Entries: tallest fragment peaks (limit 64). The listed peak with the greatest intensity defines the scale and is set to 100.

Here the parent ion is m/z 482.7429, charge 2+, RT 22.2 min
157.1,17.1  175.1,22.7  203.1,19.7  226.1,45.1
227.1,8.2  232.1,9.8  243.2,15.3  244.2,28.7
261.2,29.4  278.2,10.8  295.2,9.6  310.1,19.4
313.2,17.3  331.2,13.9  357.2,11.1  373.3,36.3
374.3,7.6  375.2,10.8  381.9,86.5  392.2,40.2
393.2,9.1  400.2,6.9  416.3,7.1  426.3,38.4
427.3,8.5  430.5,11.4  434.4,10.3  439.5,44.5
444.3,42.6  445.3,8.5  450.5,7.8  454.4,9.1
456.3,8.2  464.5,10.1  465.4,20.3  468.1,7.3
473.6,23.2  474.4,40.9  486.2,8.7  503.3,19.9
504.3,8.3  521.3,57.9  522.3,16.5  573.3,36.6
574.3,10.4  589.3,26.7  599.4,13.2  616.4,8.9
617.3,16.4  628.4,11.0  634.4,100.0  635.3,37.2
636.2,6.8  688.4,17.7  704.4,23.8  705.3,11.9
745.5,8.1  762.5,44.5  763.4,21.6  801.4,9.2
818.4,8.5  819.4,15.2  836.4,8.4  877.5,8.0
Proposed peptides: {"SDKLEMNK": "99%"}
PTMs: none; Elemental formula: C39H69N11O15S; Calculated mass: 963.4695 Da; Error: +1.8 ppm; Cleavages seen: 7 of 7; Measured neutral mass: 963.471 Da; Residues whose order the peaks leave open: none
What each peak is: 175.1 a2+, 203.1 b2+, 243.2 y2-H2O+, 244.2 y2-NH3+, 261.2 y2+, 313.2 b3-H2O+, 331.2 b3+, 375.2 y3-NH3+, 381.9 y6++, 392.2 y3+, 393.2 y3+ isotope, 416.3 a4+, 426.3 b4-H2O+, 439.5 y7++, 444.3 b4+, 445.3 b4+ isotope, 473.6 precursor-H2O++, 503.3 y4-H2O+, 521.3 y4+, 522.3 y4+ isotope, 573.3 b5+, 574.3 b5+ isotope, 617.3 y5-NH3+, 634.4 y5+, 635.3 y5+ isotope, 704.4 b6+, 705.3 b6+ isotope, 745.5 y6-NH3+, 762.5 y6+, 763.4 y6+ isotope, 801.4 b7-NH3+, 818.4 b7+, 877.5 y7+

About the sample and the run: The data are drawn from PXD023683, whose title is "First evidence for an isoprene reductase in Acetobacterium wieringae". Sample conditions: organism: enrichment culture (Acetobacterium wieringae and Comamonas sp.); material: cells; medium: H2/bicarbonate minimal medium; treatment: no isoprene; time: 10 days. Enzymatic digestion was performed using trypsin. Instrument used: Orbitrap Fusion Lumos. Fragmentation used: HCD. MS2 resolution: low (0.5 m/z tolerance).